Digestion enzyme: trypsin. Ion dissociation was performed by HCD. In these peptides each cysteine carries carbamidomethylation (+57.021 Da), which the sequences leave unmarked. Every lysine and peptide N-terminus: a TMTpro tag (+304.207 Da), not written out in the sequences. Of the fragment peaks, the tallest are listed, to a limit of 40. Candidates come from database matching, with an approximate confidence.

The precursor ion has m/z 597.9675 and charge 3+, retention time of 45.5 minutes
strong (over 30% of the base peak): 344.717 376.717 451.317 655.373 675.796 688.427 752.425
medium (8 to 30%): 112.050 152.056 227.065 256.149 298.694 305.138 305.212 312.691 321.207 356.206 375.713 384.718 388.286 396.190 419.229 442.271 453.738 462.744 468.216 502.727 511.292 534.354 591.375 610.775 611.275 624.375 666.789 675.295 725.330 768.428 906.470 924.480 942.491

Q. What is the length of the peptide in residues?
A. 11 residues in total.

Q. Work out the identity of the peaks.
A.
451.32 → y1 +K
655.37 → y3 +GM[Oxidation]
752.43 → y4 +P
376.72 → y4^2
442.27 → b1 +H
305.14 → b2^2 +S[Phospho]
534.35 → y2-CH4SO
591.38 → y3-CH4SO
688.43 → y4-CH4SO
344.72 → y4-CH4SO^2
511.29 → b2-H3PO4
256.15 → b2-H3PO4^2
624.38 → b3-H3PO4
312.69 → b3-H3PO4^2
356.21 → b4-H3PO4^2
396.19 → b4-H2O^2
768.43 → b5-H3PO4
384.72 → b5-H3PO4^2
468.22 → b6-H2O^2
942.49 → b7-H3PO4
305.21 → tag ion

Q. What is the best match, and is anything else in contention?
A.
  HS[Phospho]LSGSSPGM[Oxidation]K (prob. 99%)

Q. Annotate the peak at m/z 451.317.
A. Peak at m/z 451.317, assigned y1: the last residue (K), charge 1+.